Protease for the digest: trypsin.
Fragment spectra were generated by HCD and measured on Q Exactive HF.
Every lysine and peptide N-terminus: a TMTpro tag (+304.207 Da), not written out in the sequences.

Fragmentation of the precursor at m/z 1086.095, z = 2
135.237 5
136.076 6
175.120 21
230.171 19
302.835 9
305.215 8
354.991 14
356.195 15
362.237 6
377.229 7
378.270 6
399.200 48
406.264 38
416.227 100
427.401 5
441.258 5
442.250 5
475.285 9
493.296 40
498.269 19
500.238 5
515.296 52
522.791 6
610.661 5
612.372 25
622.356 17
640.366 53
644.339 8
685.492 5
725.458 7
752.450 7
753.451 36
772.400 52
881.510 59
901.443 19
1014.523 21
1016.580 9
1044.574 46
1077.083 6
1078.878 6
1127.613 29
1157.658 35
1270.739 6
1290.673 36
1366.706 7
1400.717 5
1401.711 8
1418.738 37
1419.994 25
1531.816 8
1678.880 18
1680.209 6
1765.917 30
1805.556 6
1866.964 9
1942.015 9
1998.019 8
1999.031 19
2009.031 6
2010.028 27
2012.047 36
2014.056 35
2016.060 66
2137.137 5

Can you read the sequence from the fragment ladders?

The precursor, m/z 1086.095 with charge state 2+, has neutral mass 2170.175 Da.

y series (read from the C-terminus; start 19.018, water plus a proton):
y1 175.120: +156.102 = R
y? 416.227: +241.107 = unidentified residues
y? 515.296: +99.069 = V
y? 644.339: +129.043 = E
y? 772.400: +128.061 = Q
y? 901.443: +129.043 = E
y? 1014.523: +113.080 = L/I
y? 1127.613: +113.090 = L/I
y? 1290.673: +163.060 = Y
y? 1418.738: +128.065 = Q
y? 1531.816: +113.078 = L/I
y? 1678.880: +147.064 = F
y? 1765.917: +87.037 = S
What is left from the last y ion to MH+: 405.27 = T with the terminal +304.21

b ions read from the N-terminal end; the starting point is a proton (1.007):
b1 406.264: +405.257 = T with the terminal +304.21
b2 493.296: +87.032 = S
b3 640.366: +147.070 = F
b4 753.451: +113.085 = L/I
b5 881.510: +128.059 = Q
b6 1044.574: +163.064 = Y
b7 1157.658: +113.084 = L/I
b8 1270.739: +113.081 = L/I

Result: TSFLQYLLEQEV[241.107 Da]R, incomplete where a mass is shown. Mass does not tell L from I, so L stands for either.

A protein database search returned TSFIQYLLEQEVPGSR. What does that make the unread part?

241.107 = PGS (calculated 241.106)
Total: 2170.159 Da calculated, 2170.175 Da from the precursor.

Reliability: 99%
Fragment annotation:
mz,ion
136.08,immonium Y
175.12,y1
305.22,intact tag
378.27,a1
399.20,y4-NH3
406.26,b1
416.23,y4
475.29,b2-H2O
493.30,b2
498.27,y5-NH3
500.24,internal LEQE
515.30,y5
612.37,a3
622.36,b3-H2O
640.37,b3
644.34,y6
725.46,a4
753.45,b4
772.40,y7
881.51,b5
901.44,y8
1014.52,y9
1016.58,a6
1044.57,b6
1077.08,precursor-H2O 2+
1127.61,y10
1157.66,b7
1270.74,b8
1290.67,y11
1400.72,y12-H2O
1401.71,y12-NH3
1418.74,y12
1531.82,y13
1678.88,y14
1765.92,y15